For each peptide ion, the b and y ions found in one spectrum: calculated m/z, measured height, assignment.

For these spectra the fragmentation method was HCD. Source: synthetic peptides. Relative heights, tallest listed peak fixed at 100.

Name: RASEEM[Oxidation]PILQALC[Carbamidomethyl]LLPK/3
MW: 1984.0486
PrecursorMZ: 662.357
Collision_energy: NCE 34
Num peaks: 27
147.113 3 y1
228.146 3 b2
244.166 29 y2
315.178 2 b3
357.250 6 y3
360.653 26 b6++
409.179 4 b7++
444.220 7 b4
465.721 7 b8++
470.334 3 y4
522.263 2 b9++
573.263 26 b5
586.292 8 b10++
621.811 7 b11++
630.364 8 y5
633.386 1 y11++
720.298 100 b6
743.448 10 y6
814.486 14 y7
930.435 13 b8
942.544 15 y8
1043.519 6 b9
1055.628 24 y9
1168.712 1 y10
1171.578 1 b10
1242.615 2 b11
1265.765 2 y11

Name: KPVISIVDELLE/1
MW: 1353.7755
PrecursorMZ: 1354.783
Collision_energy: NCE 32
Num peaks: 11
226.155 22 b2
325.223 62 b3
438.307 93 b4
525.340 69 b5
638.424 85 b6
737.492 72 b7
852.519 71 b8
981.562 95 b9
1094.646 100 b10
1207.730 44 b11
1226.688 13 y11

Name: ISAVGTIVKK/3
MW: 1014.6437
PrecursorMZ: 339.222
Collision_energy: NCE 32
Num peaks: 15
147.113 31 y1
201.123 13 b2
272.160 29 b3
275.208 78 y2
294.708 3 y5++
323.218 5 y6++
371.229 35 b4
372.753 8 y7++
374.276 50 y3
408.271 1 y8++
487.360 17 y4
588.408 15 y5
645.429 100 y6
744.498 29 y7
815.535 3 y8

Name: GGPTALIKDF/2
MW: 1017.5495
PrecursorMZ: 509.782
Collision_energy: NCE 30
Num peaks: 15
166.086 23 y1
212.103 10 b3
281.113 28 y2
313.151 15 b4
384.188 21 b5
409.208 72 y3
427.243 5 b9++
452.761 100 y8++
497.272 18 b6
522.292 41 y4
610.356 10 b7
635.376 49 y5
706.413 44 y6
807.461 28 y7
853.478 13 b9

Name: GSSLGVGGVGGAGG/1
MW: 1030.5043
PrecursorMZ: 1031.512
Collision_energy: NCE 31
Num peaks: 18
133.061 9 y2
204.098 8 y3
261.119 19 y4
318.141 49 y5
345.177 6 b4
402.198 21 b5
417.209 32 y6
474.231 34 y7
501.267 17 b6
531.252 100 y8
558.288 10 b7
615.310 30 b8
630.321 21 y9
687.342 44 y10
714.378 24 b9
800.426 14 y11
828.421 5 b11
899.458 10 b12

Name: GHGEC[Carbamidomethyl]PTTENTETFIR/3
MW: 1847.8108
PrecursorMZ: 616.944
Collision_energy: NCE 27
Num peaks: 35
175.119 27 y1
195.088 45 b2
252.109 5 b3
268.663 1 y4++
271.095 5 b5++
288.203 15 y2
319.621 13 b6++
370.145 50 b7++
381.152 13 b4
383.708 7 y6++
420.669 10 b8++
435.271 31 y3
440.730 3 y7++
485.190 10 b9++
505.251 1 y8++
536.319 96 y4
541.182 84 b5
555.775 3 y9++
592.735 30 b11++
638.235 3 b6
654.825 10 y11++
657.257 3 b12++
665.362 92 y5
707.781 3 b13++
734.840 2 y12++
739.283 42 b7
766.409 69 y6
840.331 25 b8
880.452 100 y7
969.373 25 b9
1009.495 40 y8
1083.416 12 b10
1110.543 34 y9
1184.464 2 b11
1211.590 3 y10

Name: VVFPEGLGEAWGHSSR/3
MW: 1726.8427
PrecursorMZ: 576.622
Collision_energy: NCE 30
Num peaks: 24
175.119 5 y1
199.144 43 b2
243.625 2 y4++
272.135 2 y5++
346.213 6 b3
349.183 10 y3
365.175 1 y6++
400.694 4 y7++
465.215 2 y8++
486.242 7 y4
493.726 11 y9++
543.263 22 y5
550.268 5 y10++
578.778 26 y11++
643.300 25 y12++
691.826 100 y13++
729.343 18 y6
765.360 49 y14++
800.380 17 y7
929.422 3 y8
986.444 33 y9
1099.528 5 y10
1156.549 15 y11
1285.592 8 y12